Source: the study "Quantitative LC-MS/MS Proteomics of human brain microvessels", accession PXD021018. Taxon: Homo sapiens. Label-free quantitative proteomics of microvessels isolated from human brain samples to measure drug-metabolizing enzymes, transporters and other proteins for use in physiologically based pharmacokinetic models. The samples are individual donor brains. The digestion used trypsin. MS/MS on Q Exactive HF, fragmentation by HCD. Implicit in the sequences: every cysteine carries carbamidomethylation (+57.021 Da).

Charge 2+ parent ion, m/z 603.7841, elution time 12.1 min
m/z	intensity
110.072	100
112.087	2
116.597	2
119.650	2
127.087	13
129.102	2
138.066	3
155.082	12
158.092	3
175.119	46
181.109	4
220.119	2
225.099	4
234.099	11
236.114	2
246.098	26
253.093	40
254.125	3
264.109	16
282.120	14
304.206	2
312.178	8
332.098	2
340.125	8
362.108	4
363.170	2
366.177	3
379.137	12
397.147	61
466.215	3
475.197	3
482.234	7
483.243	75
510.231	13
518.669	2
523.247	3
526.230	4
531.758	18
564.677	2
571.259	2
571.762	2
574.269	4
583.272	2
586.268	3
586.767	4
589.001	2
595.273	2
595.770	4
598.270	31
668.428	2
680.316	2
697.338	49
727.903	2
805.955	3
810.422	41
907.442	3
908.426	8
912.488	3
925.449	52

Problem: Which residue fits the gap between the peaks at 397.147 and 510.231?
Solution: For a gap of 113.084, the match is leucine or isoleucine (L/I), with residue mass 113.084.

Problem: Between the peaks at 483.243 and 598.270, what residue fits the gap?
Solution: The peaks are 115.027 apart, matching aspartate (D) with residue mass 115.027.

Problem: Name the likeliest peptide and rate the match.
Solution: GSHDIVDGNHR - high, 99%

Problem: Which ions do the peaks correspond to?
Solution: 110.072: Imm-H, 483.243: y4, 397.147: b4, 925.449: y8, 697.338: y6, 175.119: y1, 810.422: y7, 253.093: internal-HD, 598.270: y5, 531.758: y9(2+), 264.109: b3-H2O, 282.120: b3, 510.231: b5, 379.137: b4-H2O, 312.178: y2, 908.426: y8-NH3, 340.125: internal-SHD, 482.234: a5, 225.099: internal-SH, 366.177: internal-HDI, 466.215: y4-NH3, 523.247: y9-NH3(2+), 907.442: y8-H2O, 254.125: a3, 158.092: y1-NH3, 595.273: p-NH3(2+), 680.316: y6-NH3, 112.087: Imm-R-NH3

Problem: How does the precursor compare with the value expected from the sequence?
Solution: A theoretical m/z of 603.7841 puts the error at -0.1 ppm.

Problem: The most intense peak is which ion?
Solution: The identity of the m/z 110.072 peak is Imm-H: the immonium ion of histidine.

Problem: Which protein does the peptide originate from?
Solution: Spectrin beta chain, erythrocytic (SPTB, P11277), residues 134 to 144; it is shared, with other genes numbering 3.

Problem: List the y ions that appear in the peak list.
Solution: y1, y2, y4, y5, y6, y7, y8 and y9.